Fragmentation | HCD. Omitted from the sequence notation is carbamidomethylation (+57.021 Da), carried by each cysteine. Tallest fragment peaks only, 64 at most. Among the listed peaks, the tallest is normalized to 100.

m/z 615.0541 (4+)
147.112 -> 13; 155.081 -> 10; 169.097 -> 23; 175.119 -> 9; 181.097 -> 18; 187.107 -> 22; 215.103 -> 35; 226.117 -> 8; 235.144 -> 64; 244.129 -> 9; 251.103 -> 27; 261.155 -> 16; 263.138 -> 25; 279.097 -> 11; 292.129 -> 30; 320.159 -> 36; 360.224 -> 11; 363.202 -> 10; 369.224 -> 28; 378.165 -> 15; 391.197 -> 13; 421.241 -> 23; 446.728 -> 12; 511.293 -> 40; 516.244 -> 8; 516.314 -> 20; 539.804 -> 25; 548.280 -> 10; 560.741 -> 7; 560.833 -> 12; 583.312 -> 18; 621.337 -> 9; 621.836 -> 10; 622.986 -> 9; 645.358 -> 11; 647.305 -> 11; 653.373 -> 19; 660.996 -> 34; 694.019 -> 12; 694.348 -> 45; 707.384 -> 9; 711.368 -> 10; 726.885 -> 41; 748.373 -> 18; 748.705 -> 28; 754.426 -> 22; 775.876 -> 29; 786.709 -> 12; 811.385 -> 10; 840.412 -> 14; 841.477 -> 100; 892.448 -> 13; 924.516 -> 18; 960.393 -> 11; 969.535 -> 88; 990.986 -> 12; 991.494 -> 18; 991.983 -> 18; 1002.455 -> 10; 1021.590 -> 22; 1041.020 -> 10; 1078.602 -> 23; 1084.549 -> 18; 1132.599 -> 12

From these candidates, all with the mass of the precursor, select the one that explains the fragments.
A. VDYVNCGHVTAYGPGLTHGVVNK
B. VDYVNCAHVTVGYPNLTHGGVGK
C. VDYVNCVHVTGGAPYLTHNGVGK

Select A (VDYVNCGHVTAYGPGLTHGVVNK).

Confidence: 0.99
Ion assignments:
147.112 → y1+
187.107 → a2+
215.103 → b2+
244.129 → y2-NH3+
261.155 → y2+
292.129 → internal AYG
360.224 → y3+
378.165 → b3+
511.293 → y10++
516.314 → y5+
539.804 → y11++
621.337 → y12++
621.836 → y12++ isotope
622.986 → y18+++
653.373 → y6+
660.996 → y19+++
694.019 → y20+++
707.384 → y14++
748.373 → y21+++
748.705 → y21+++ isotope
754.426 → y7+
786.709 → y22+++
924.516 → y9+
990.986 → y19++
991.494 → y19++ isotope
1021.590 → y10+
1078.602 → y11+